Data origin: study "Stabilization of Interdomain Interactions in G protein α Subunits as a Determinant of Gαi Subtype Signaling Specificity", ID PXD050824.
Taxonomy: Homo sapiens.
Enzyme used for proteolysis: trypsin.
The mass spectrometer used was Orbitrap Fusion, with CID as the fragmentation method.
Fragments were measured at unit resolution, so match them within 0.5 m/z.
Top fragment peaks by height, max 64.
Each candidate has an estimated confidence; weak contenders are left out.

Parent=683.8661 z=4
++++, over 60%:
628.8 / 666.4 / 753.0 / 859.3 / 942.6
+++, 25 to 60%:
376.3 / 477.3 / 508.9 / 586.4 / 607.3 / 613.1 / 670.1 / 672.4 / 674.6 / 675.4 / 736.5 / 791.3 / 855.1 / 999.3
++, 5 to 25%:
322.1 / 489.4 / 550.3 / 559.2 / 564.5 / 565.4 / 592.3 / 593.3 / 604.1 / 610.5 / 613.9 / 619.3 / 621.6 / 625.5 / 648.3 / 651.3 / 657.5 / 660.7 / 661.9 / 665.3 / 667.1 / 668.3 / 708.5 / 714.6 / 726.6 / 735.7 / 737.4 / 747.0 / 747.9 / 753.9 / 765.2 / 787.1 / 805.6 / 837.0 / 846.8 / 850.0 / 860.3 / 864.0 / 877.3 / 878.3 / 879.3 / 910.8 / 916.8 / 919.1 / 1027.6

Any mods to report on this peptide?
Yes, as follows: a TMT 6/10/11-plex tag on the N-terminus and a TMT 6/10/11-plex tag on K19.

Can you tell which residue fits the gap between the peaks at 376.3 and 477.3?
Delta = 101.0; match: threonine (T) (residue mass 101.0).

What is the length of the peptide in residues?
Its length is 19 residues.

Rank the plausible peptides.
1. (tmt)-RQEEEDLLRVEEQLGSDTK(tmt) (prob. 99%)

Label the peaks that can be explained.
y1+ 376.3, y2+ 477.3, b6++ 508.9, b7++ 565.4, b12+++ 586.4, y3+ 592.3, b3-H2O+ 625.5, b13+++ 628.8, y5+ 736.5, y5+ 13C 737.4, b17+++ 753.0, y13++ 859.3, y14++ 916.8, b13++ 942.6, b14++ 999.3, b15++ 1027.6